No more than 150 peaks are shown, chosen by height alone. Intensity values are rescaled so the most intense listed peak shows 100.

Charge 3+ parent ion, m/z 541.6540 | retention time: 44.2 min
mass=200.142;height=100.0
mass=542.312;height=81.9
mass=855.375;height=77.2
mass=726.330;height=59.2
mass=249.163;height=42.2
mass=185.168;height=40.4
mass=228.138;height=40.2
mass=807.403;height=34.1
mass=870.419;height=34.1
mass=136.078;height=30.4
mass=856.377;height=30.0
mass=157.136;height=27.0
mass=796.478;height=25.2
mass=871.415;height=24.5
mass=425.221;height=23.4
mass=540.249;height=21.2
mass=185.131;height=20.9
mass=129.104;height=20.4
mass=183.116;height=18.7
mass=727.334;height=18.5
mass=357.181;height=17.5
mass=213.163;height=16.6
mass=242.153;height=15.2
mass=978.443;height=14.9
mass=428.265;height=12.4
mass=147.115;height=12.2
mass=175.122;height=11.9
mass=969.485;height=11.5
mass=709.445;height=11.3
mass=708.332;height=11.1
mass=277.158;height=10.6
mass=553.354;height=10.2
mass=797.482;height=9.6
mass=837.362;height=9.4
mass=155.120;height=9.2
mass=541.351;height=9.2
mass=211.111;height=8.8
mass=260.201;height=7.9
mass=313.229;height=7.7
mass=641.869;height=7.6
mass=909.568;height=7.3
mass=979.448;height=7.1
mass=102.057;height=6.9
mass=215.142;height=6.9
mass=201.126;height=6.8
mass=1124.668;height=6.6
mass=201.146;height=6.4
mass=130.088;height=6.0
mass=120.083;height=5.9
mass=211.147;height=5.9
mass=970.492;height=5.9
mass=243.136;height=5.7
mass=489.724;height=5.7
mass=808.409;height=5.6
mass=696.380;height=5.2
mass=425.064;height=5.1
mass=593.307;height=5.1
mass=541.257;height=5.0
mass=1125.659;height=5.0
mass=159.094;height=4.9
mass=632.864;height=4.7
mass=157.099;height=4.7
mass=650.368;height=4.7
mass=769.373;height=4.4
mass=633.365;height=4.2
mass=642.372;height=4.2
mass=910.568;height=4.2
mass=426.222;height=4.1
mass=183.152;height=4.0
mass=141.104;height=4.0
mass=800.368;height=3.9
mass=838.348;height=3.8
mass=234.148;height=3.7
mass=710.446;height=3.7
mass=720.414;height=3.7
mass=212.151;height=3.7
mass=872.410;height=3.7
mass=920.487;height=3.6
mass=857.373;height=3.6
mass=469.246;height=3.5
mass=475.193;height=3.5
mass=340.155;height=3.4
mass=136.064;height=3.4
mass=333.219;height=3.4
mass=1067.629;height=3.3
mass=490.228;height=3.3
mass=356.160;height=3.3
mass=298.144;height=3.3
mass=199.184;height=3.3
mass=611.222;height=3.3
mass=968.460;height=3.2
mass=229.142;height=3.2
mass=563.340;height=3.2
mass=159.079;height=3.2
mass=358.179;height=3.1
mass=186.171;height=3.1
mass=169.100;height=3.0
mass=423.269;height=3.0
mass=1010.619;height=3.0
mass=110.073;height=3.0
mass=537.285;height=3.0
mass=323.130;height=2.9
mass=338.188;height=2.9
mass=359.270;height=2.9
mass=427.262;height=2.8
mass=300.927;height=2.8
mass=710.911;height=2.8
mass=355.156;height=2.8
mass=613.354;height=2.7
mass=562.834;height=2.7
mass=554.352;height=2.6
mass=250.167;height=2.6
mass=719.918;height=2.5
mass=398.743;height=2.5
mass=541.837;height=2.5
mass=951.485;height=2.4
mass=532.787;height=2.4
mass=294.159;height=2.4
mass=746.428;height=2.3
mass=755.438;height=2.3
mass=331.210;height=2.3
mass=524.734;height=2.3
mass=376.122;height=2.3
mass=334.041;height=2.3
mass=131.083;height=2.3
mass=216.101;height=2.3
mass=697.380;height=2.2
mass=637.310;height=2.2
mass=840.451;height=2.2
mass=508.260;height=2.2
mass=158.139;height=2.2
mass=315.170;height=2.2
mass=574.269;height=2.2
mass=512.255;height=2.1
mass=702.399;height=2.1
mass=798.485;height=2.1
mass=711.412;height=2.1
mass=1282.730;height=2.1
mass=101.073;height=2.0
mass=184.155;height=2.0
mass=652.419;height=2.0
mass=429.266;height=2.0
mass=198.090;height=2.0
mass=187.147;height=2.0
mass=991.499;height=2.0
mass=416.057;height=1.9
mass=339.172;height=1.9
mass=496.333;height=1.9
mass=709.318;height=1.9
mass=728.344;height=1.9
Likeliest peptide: IAGVGTGGTISGVGHVLK - secure
Mods: none; Formula: C71H123N21O22; Precursor mass error: +15.4 ppm; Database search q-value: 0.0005; Organism: Brochothrix thermosphacta; Observed mass: 1621.940 Da; Termini: one end was not made by the enzyme; Residues whose order the peaks leave open: none
Fragment assignments: 147.115 -> y1 +K, 260.201 -> y2 +L, 359.270 -> y3 +V, 496.333 -> y4 +H, 553.354 -> y5 +G, 652.419 -> y6 +V, 709.445 -> y7 +G, 796.478 -> y8 +S, 398.743 -> y8 2+, 909.568 -> y9 +I, 1010.619 -> y10 +T, 1067.629 -> y11 +G, 1124.668 -> y12 +G, 562.834 -> y12 2+, 613.354 -> y13 2+ +T, 1282.730 -> y14 +G, 641.869 -> y14 2+, 719.918 -> y16 2+ +GV, 755.438 -> y17 2+ +A, 185.131 -> b2 +IA, 242.153 -> b3 +G, 129.104 -> y1-H2O, 130.088 -> y1-NH3, 632.864 -> y14-H2O 2+, 710.911 -> y16-H2O 2+, 746.428 -> y17-H2O 2+, 696.380 -> b9-H2O, 157.136 -> a2, 110.073 -> H immonium, 158.139 -> a2 iso1, 563.340 -> y12 2+ iso1, 633.365 -> y14-H2O 2+ iso1, 642.372 -> y14 2+ iso1, 697.380 -> b9-H2O iso1, 710.446 -> y7 iso1, 711.412 -> y16-H2O 2+ iso1, 720.414 -> y16 2+ iso1, 797.482 -> y8 iso1, 798.485 -> y8 iso2, 910.568 -> y9 iso1

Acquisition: The sample: material: bacterial cells; medium: meat simulation medium; time: exponential growth phase. Cleavage enzyme: trypsin. Recorded with HCD fragmentation (instrument: Q Exactive HF-X).